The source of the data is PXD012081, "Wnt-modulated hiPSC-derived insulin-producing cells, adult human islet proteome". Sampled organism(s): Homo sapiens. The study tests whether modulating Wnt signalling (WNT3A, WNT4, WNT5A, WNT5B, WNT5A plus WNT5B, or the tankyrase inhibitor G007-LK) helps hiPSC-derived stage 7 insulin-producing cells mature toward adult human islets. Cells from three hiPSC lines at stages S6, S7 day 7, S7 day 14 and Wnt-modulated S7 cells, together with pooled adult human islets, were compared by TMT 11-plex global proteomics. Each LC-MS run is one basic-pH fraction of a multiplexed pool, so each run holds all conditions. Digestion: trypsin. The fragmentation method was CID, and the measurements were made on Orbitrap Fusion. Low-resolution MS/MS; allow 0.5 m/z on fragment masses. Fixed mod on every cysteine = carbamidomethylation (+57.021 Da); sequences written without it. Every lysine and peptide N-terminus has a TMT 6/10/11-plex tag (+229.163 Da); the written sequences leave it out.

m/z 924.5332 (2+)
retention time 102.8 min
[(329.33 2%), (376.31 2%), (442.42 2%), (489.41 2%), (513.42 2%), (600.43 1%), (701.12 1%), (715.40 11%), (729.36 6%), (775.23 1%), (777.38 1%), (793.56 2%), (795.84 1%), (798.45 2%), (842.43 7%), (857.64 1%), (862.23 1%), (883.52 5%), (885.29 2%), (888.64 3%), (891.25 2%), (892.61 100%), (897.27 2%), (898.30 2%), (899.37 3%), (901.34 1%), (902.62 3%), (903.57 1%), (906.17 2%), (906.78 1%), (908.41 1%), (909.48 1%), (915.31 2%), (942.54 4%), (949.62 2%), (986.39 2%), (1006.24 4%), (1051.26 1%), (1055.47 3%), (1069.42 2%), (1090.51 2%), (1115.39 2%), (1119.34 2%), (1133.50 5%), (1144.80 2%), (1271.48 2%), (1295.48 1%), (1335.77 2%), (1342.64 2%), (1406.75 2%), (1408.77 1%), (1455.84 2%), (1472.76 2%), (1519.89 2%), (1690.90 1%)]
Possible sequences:
1) VIASELGSM(ox)PELK, probability 99%
Mods: oxidation on M9
Calculated monoisotopic mass: 1847.0480 Da
Error: +2.1 ppm
Intensity explained: 20%
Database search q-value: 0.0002
Species: Homo sapiens
Measured neutral mass: 1847.052 Da
Residues the ladder does not order: A3-E5, P10-E11, L12-K13
Identified fragments:
- 442.42: b2
- 489.41: y2
- 715.40: y4
- 729.36: b5
- 842.43: b6
- 899.37: b7
- 915.31: parent-H2O^2+
- 986.39: b8
- 1115.39: b9-H2O
- 1133.50: b9
- 1519.89: y12